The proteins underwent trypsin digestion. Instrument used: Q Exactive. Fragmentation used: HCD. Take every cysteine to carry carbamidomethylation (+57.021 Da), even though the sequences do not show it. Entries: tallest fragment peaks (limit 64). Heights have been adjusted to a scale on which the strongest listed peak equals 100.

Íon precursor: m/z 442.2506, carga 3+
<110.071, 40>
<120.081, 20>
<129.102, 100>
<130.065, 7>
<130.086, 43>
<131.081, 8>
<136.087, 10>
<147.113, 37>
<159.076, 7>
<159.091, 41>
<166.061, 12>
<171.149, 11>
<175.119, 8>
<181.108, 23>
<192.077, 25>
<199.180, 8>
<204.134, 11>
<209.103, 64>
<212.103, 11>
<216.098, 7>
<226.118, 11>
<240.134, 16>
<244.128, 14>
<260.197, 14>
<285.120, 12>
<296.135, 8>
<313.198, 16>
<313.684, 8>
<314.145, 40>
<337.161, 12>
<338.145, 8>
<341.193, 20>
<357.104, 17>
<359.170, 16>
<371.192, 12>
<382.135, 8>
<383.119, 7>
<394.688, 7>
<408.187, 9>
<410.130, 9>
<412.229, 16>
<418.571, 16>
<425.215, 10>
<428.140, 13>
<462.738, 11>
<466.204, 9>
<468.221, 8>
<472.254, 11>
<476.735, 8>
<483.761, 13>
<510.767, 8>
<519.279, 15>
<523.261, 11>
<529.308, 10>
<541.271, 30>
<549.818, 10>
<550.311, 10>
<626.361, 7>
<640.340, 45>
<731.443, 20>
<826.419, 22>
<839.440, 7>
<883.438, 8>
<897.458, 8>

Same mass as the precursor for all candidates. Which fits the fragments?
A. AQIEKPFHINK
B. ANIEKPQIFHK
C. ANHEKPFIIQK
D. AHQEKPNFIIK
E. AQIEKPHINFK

D; AHQEKPNFIIK. b and y ions that find a matching peak: 2 for A, 1 for B, 1 for C, 7 for D and 1 for E.

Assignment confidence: secure, 99%
Peak assignments: 110.071 (imm. H) | 120.081 (imm. F) | 129.102 (y1-H2O) | 130.086 (y1-NH3) | 147.113 (y1) | 181.108 (a2) | 209.103 (b2) | 260.197 (y2) | 337.161 (b3) | 359.170 (internal-PNF) | 394.688 (b7-NH3++) | 418.571 (y10+++) | 466.204 (b4) | 468.221 (b8-NH3++) | 472.254 (internal-PNFI) | 476.735 (b8++) | 523.261 (internal-HQEK) | 549.818 (y9-H2O++) | 550.311 (y9-NH3++) | 731.443 (y6)